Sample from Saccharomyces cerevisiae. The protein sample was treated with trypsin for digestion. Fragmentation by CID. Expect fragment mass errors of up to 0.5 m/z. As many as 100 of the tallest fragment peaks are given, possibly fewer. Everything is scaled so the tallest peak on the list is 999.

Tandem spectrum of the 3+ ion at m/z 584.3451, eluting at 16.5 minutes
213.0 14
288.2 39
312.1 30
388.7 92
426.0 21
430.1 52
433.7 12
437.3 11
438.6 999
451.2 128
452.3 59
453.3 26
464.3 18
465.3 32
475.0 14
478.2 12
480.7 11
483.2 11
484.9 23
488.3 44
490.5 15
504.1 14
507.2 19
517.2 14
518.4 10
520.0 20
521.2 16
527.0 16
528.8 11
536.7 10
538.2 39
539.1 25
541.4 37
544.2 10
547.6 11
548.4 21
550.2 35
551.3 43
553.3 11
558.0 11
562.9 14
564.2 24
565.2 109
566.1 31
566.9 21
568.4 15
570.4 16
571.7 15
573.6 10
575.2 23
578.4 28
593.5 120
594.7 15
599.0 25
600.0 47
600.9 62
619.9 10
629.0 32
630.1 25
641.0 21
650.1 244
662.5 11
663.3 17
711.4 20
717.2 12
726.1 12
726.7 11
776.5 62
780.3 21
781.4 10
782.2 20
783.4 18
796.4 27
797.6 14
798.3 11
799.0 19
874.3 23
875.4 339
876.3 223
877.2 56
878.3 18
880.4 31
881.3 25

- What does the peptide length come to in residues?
  The peptide has 10 residues.

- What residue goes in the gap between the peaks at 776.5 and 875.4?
  With a residue mass of 99.1, valine (V) matches the gap of 98.9.

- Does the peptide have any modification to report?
  Yes, this peptide carries an iTRAQ 8-plex tag on the N-terminus and an iTRAQ 8-plex tag on K10.

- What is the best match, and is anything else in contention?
  (+304.21)-ETQIVPDVNK(+304.21), confident, 99%

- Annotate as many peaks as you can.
  y_1 451.2, y_2 565.2, y_6++ 488.3, b_4 776.5, b_4++ 388.7, b_5 875.4, b_8++ 593.5, y_5++ or b_5++ 438.6, y_2 M+1 566.1